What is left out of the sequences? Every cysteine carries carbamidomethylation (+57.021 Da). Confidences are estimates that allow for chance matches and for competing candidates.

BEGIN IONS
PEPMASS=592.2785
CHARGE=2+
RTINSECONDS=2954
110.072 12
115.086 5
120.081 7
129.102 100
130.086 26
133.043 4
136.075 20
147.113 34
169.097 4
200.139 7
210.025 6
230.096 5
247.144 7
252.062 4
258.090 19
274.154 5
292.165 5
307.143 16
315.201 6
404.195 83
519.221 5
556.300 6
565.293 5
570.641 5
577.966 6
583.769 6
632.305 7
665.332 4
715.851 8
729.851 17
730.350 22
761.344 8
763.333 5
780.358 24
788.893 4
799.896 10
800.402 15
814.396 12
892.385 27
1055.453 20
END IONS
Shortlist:
  KYMELDPCK - 99%
Mods: only the fixed ones; Elemental formula: C51H82N12O16S2; Bonds covered: 8 of 8; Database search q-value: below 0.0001; Source protein: RasGAP-activating-like protein 1 (RASAL1, O95294); Neutral mass: 1182.542 Da
Peak identities: 129.10 is y1-H2O, 130.09 is y1-NH3, 133.04 is immonium C(cam), 136.08 is immonium Y, 147.11 is y1, 230.10 is int PC-CO, 258.09 is int PC, 274.15 is b2-H2O, 292.17 is b2, 307.14 is y2, 404.20 is y3, 519.22 is y4, 583.77 is prec-NH3++, 632.31 is y5, 665.33 is b5, 761.34 is y6, 763.33 is b6-NH3, 780.36 is b6, 892.39 is y7, 1055.45 is y8

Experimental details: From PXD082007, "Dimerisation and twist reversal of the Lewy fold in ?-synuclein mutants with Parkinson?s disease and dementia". Sample from Homo sapiens. Conditions of this sample: material: brain; extract: sarkosyl-insoluble fraction; clinical group: Parkinson's disease; method: label-free LC-MS/MS, Q Exactive Plus. Peptides were produced with trypsin as the protease. Precursor fragmentation: HCD.